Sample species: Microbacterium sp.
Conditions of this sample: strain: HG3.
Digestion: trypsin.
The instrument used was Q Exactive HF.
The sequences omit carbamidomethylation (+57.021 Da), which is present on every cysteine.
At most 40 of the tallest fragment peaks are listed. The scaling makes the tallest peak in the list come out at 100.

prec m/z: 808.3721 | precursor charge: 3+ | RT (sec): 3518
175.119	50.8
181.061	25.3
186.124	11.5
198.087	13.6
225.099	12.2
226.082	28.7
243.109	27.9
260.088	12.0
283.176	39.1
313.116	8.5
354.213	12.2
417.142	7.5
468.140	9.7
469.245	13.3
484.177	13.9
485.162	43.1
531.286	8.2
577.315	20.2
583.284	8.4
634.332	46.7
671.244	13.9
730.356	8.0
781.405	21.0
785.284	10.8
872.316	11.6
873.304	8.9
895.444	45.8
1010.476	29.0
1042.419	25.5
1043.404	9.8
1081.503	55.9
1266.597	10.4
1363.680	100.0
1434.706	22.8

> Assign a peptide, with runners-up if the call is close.
QNSGDWDSVAPGKADNFGPSFAR (very strong)

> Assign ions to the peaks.
175.119 y1; 186.124 int. GK; 225.099 b2-H2O; 226.082 b2-NH3; 243.109 b2; 260.088 int. SGD; 283.176 int. PGK; 313.116 b3-NH3; 354.213 int. APGK; 417.142 int. DWD; 469.245 int. PGKAD; 484.177 b5-H2O; 485.162 b5-NH3; 577.315 y5; 583.284 int. PGKADN; 634.332 y6; 671.244 b6-NH3; 781.405 y7; 785.284 b7-H2O; 872.316 b8-H2O; 873.304 b8-NH3; 895.444 y8; 1010.476 y9; 1042.419 b10-H2O; 1043.404 b10-NH3; 1081.503 y10; 1266.597 y12; 1363.680 y13; 1434.706 y14